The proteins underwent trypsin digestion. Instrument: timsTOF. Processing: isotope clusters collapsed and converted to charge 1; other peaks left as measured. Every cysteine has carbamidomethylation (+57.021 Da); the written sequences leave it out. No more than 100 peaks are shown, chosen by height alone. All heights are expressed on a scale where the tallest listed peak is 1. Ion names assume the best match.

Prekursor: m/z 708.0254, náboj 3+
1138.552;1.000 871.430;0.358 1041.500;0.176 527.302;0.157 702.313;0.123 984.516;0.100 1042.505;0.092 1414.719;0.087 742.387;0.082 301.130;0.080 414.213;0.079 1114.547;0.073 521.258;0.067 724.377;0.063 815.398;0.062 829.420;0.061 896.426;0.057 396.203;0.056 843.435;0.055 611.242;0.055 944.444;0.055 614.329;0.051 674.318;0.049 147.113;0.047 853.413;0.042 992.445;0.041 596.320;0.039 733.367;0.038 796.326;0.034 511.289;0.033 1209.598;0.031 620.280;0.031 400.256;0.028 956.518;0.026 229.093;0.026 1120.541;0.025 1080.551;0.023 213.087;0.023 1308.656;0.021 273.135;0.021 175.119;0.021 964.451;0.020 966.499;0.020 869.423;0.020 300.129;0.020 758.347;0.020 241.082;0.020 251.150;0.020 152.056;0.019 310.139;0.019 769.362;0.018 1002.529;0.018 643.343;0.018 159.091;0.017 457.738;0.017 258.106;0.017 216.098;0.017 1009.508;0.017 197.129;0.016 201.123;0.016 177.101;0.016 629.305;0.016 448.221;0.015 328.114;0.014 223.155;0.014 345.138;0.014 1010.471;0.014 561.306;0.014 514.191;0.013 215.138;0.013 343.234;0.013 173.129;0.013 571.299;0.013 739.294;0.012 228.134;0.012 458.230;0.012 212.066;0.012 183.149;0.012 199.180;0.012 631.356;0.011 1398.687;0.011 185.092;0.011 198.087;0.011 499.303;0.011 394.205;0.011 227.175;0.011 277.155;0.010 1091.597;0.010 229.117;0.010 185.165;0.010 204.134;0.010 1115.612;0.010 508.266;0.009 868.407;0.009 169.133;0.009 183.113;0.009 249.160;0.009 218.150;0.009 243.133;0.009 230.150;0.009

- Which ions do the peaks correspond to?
  147.113 [y1], 159.091 [W immonium], 169.133 [int(PV-CO)], 173.129 [int(LS-CO)], 183.113 [int(LS-H2O)], 185.092 [int(PD-CO)], 197.129 [int(PV)], 198.087 [int(SQ-H2O)], 199.180 [int(LL-CO)], 201.123 [int(LS)], 213.087 [int(PD)], 215.138 [int(EI-CO)], 216.098 [int(SQ)], 227.175 [int(LL)], 243.133 [int(EI)], 249.160 [int(YL-CO)], 258.106 [int(QE)], 273.135 [a2], 277.155 [int(YL)], 301.130 [b2], 310.139 [int(PPD)], 343.234 [y3], 345.138 [int(SQE)], 396.203 [b3-H2O], 400.256 [y4], 414.213 [b3], 499.303 [a4], 511.289 [y5-NH3], 514.191 [int(PDWD)], 521.258 [y9(2+)], 527.302 [b4], 596.320 [b5-H2O], 611.242 [int(PPDWD)], 614.329 [b5], 643.343 [y6], 724.377 [b6-H2O], 742.387 [b6], 829.420 [y7], 843.435 [a7], 853.413 [b7-H2O], 871.430 [b7], 944.444 [y8], 956.518 [a8], 966.499 [b8-H2O], 984.516 [b8], 1041.500 [y9], 1042.505 [y9 iso1], 1120.541 [y10-H2O], 1138.552 [y10]

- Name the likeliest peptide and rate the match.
  HYLLSQEIPPDWDQGPVK, probability 0.99